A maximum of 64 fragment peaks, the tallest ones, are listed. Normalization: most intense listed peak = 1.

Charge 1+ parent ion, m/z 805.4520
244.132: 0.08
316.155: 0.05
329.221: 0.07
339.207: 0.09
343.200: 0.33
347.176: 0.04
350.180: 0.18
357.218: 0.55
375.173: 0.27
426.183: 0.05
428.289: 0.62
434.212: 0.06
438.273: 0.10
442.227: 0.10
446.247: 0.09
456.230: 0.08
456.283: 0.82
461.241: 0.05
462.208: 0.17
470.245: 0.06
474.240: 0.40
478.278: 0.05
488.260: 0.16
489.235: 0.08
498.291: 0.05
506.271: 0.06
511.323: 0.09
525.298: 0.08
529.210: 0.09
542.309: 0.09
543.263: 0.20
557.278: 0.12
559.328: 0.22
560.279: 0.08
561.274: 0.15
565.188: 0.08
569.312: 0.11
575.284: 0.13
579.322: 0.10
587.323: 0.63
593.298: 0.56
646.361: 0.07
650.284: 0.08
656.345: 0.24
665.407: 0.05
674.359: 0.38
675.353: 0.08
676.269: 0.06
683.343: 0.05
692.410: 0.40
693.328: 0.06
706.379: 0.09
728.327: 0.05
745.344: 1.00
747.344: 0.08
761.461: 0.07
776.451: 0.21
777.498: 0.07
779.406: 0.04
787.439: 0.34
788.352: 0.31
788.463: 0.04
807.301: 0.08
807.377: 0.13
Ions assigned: 350.180: y3 +MSL, 506.271: y5 +GV, 593.298: y6 +S, 706.379: y7 +I, 357.218: b4, 456.283: b5 +V, 587.323: b6 +M, 674.359: b7 +S, 488.260: y5-H2O, 575.284: y6-H2O, 339.207: b4-H2O, 438.273: b5-H2O, 569.312: b6-H2O, 656.345: b7-H2O, 329.221: a4, 428.289: a5, 559.328: a6, 646.361: a7, 787.439: p-H2O, 244.132: int. SGV, 375.173: int. SGVM, 675.353: b7 iso1
Putative peptide: VISGVMSL
How sure: 95%
Competing matches: none
Chemical formula: C35H64N8O11S | Calculated mass: 804.4415 Da | Explained intensity: 52% | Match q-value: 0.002 | Species: Homo sapiens | Precursor neutral mass: 804.445 Da

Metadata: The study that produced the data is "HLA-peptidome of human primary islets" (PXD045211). The sample was taken from Homo sapiens. Sample conditions: material: pancreatic islets; clinical group: non-diabetic donor; treatment: none (untreated); extract: HLA class I-bound peptides (W6/32 immunoprecipitation). Measurement was carried out with no protease digestion. Source instrument: timsTOF SCP.